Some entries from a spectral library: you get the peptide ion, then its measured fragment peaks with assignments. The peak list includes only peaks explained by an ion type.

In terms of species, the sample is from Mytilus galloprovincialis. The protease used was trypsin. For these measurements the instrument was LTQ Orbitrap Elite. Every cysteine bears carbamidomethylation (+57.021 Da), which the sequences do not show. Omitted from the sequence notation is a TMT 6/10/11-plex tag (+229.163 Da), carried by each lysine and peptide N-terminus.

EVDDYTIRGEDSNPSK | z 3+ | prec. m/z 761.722
136.076   21 [immonium Y]
230.170   83 [tag ion]
331.218   15 [a1]
359.213   34 [b1]
376.276   21 [y1]
430.284   6 [a2]
458.282   13 [b2]
463.308   19 [y2]
560.361   100 [y3]
573.310   35 [b3]
674.405   9 [y4]
688.335   96 [b4]
798.413   6 [y12++]
851.398   33 [b5]
876.461   11 [y6]
934.433   17 [b6-H2O]
952.448   46 [b6]
1062.528   18 [y8]
1201.593   15 [y9-NH3]
1204.592   14 [b8-NH3]
Certainty: 99%

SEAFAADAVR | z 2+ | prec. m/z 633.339
120.081   17 [immonium F]
158.092   12 [y1-NH3]
175.119   71 [y1]
230.170   71 [tag ion]
257.161   15 [y2-NH3]
258.109   10 [int(AAD)]
274.188   4 [y2]
289.207   9 [a1]
317.202   14 [b1]
328.198   7 [y3-NH3]
329.146   5 [int(AADA)]
345.225   82 [y3]
405.177   6 [int(FAAD)]
418.249   11 [a2]
443.224   4 [y4-NH3]
446.245   26 [b2]
489.287   5 [a3]
517.282   54 [b3]
602.323   9 [y6]
636.357   13 [a4]
664.350   68 [b4]
707.391   10 [a5]
735.388   48 [b5]
749.390   10 [y7]
806.425   15 [b6]
820.431   22 [y8]
921.450   100 [b7]
949.466   12 [y9]
992.489   21 [b8]
Certainty: 99%

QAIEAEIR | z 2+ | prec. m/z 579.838
102.055   19 [immonium E]
158.092   17 [y1-NH3]
175.119   89 [y1]
230.170   60 [tag ion]
271.176   19 [y2-NH3]
288.202   95 [y2]
314.171   15 [int(AIE)]
330.233   20 [a1]
358.228   33 [b1]
401.270   8 [a2]
429.264   47 [b2]
443.213   9 [int(IEAE)]
471.256   10 [y4-NH3]
488.282   25 [y4]
542.349   32 [b3]
617.324   14 [y5]
643.393   7 [a4]
671.391   88 [b4]
730.403   13 [y6]
742.429   84 [b5]
801.446   63 [y7]
843.474   36 [a6]
871.468   100 [b6]
Certainty: 99%

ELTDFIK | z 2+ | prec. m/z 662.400
230.170   100 [tag ion]
331.218   27 [a1]
359.213   34 [b1]
376.276   55 [y1]
472.294   23 [b2]
489.358   22 [y2]
636.428   33 [y3]
688.372   63 [b4]
751.452   27 [y4]
807.443   21 [a5]
835.437   47 [b5]
852.504   18 [y5]
948.518   28 [b6]
Certainty: 99%